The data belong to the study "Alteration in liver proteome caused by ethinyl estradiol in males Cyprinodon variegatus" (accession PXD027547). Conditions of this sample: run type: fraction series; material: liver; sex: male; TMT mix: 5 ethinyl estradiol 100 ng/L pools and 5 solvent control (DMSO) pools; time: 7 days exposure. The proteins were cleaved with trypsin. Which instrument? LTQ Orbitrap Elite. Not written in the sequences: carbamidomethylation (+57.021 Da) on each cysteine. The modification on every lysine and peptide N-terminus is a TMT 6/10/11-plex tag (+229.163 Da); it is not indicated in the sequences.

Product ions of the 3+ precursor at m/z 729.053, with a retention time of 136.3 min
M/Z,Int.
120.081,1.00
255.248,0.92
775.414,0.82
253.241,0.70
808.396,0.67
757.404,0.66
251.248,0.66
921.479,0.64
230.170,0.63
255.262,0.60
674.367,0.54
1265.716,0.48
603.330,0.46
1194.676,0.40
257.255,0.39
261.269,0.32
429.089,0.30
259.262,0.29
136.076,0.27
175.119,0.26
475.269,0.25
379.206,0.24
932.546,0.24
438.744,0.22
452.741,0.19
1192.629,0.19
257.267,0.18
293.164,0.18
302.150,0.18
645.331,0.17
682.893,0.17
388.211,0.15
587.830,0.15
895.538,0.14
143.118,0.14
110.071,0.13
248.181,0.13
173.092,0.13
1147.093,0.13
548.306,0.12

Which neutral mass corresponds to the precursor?
That works out to 2184.137 Da: (m/z − 1.00728) × 3.

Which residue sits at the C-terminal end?
Arginine, symbol R.

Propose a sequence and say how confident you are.
GSTQATFATAVLYVQNER
Reliability: 0.99
Other possibilities: none

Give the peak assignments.
immonium F: 120.08
immonium Y: 136.08
int(AT): 173.09
y(1): 175.12
whole tag: 230.17
b(3): 475.27
b(4): 603.33
y(5): 645.33
b(5): 674.37
b(6)-H2O: 757.40
b(6): 775.41
y(6): 808.40
y(7): 921.48
y(10): 1192.63

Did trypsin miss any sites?
No site was missed.